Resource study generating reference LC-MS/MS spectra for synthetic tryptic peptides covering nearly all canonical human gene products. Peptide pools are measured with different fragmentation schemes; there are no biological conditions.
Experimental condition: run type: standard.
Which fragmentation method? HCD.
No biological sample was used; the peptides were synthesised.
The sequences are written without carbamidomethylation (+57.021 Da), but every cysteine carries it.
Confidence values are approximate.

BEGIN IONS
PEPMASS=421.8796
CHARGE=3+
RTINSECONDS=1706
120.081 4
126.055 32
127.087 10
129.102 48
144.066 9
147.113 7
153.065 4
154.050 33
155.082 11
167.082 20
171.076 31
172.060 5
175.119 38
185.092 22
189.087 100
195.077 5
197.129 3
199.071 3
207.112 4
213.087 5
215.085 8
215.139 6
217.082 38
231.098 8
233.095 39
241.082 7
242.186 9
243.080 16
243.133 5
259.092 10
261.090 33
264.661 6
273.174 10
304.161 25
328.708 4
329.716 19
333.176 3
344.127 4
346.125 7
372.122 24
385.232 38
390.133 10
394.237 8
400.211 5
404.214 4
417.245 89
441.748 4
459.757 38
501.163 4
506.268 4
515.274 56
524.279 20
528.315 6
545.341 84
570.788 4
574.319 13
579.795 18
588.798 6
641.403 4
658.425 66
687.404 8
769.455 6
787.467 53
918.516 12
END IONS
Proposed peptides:
1) SEEMELKLER (confidence 0.99)
Mods: none; Chemical formula: C52H90N14O20S; Neutral mass: 1262.617 Da
Marked peaks: 175.12 y1 | 304.16 y2 | 417.25 y3 | 545.34 y4 | 273.17 y4^2 | 658.43 y5 | 329.72 y5^2 | 787.47 y6 | 394.24 y6^2 | 918.52 y7 | 459.76 y7^2 | 524.28 y8^2 | 588.80 y9^2 | 217.08 b2 | 346.13 b3 | 528.32 y4-17 | 264.66 y4-17^2 | 641.40 y5-17 | 769.46 y6-18 | 385.23 y6-18^2 | 515.27 y8-18^2 | 579.80 y9-18^2 | 199.07 b2-18 | 189.09 a2 | 215.14 int EL-28 | 231.10 int EE-28 | 233.10 int EM-28 | 241.08 int EE-18 | 242.19 int LK | 243.08 int EM-18 | 243.13 int EL | 259.09 int EE | 261.09 int EM | 372.12 int EEM-18 | 390.13 int EEM